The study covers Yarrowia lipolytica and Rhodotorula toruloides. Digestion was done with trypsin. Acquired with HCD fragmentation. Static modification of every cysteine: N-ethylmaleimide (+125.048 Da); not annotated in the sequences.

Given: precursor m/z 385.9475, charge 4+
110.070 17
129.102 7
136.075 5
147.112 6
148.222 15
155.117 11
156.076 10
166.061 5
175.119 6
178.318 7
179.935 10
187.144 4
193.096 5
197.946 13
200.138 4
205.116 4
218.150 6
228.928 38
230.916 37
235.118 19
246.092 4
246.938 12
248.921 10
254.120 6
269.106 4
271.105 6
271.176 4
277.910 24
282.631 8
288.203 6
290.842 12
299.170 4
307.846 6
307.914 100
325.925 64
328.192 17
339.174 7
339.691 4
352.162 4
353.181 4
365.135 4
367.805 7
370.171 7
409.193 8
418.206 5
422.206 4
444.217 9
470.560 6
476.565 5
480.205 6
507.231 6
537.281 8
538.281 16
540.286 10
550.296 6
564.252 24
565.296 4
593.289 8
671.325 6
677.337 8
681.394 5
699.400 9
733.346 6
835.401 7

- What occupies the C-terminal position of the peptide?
  H, histidine.

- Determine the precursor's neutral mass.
  1539.761 Da, obtained as 4 × (m/z − 1.00728).

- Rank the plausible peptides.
  LPHMNIGTIGHVDH, probability 0.99

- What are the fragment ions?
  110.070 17 imm. H
129.102 7 unknown
136.075 5 unknown
147.112 6 unknown
148.222 15 unknown
155.117 11 unknown
156.076 10 y1
166.061 5 unknown
175.119 6 unknown
178.318 7 unknown
179.935 10 unknown
187.144 4 unknown
193.096 5 unknown
197.946 13 unknown
200.138 4 unknown
205.116 4 unknown
218.150 6 unknown
228.928 38 unknown
230.916 37 unknown
235.118 19 unknown
246.092 4 unknown
246.938 12 unknown
248.921 10 unknown
254.120 6 y4^2+
269.106 4 unknown
271.105 6 y2
271.176 4 unknown
277.910 24 unknown
282.631 8 y5^2+
288.203 6 unknown
290.842 12 unknown
299.170 4 unknown
307.846 6 unknown
307.914 100 unknown
325.925 64 unknown
328.192 17 unknown
339.174 7 y6^2+
339.691 4 unknown
352.162 4 y3-H2O
353.181 4 unknown
365.135 4 unknown
367.805 7 unknown
370.171 7 y3
409.193 8 y8-H2O^2+
418.206 5 y8^2+
422.206 4 unknown
444.217 9 y12^3+
470.560 6 unknown
476.565 5 y13^3+
480.205 6 internal-PHMN
507.231 6 y4
537.281 8 unknown
538.281 16 unknown
540.286 10 unknown
550.296 6 unknown
564.252 24 y5
565.296 4 a5
593.289 8 b5
671.325 6 unknown
677.337 8 y6
681.394 5 unknown
699.400 9 unknown
733.346 6 unknown
835.401 7 y8